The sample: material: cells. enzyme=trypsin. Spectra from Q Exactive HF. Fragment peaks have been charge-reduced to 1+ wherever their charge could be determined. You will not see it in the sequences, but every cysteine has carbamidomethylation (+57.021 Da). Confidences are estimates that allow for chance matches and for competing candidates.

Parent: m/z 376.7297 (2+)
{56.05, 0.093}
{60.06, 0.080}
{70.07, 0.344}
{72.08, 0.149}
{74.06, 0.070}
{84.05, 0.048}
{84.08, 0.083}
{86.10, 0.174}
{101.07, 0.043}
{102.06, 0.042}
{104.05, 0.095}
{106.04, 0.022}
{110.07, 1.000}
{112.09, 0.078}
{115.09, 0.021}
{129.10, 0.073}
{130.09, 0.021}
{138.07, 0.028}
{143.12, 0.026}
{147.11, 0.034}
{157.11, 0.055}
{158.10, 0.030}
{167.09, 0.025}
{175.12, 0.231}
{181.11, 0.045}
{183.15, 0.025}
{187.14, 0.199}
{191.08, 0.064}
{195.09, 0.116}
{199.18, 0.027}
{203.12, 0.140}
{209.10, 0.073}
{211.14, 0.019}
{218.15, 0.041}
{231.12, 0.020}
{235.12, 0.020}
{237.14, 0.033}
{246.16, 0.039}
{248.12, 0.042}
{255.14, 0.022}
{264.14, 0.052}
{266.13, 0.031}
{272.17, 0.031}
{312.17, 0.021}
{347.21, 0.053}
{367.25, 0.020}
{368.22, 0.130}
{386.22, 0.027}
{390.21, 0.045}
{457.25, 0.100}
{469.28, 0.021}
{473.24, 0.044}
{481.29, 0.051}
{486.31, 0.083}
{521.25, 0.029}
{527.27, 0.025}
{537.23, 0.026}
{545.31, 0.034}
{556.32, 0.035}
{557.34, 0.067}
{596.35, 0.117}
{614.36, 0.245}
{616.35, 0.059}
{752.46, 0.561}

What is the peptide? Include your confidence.
RPIGGPR (high, 90%)

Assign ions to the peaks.
70.07: immonium P; 86.10: immonium L/I; 112.09: immonium R-NH3; 157.11: y1-H2O; 175.12: y1; 237.14: b2-NH3; 255.14: y2-NH3; 272.17: y2; 312.17: y3-NH3; 367.25: b3; 368.22: p-NH3^2; 386.22: y4; 481.29: b5; 596.35: y6; 752.46: p

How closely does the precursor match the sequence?
The calculated m/z comes out at 376.7299, for an error of -0.6 ppm.

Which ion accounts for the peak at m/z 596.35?
m/z 596.35 corresponds to y6, i.e. the last 6 residues (PIGGPR), charge 1+.

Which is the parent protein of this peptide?
Helix-turn-helix protein (SRIMR7_05745, A0ABY3YUN9), residues 183 to 189.

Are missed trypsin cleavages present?
No site was missed.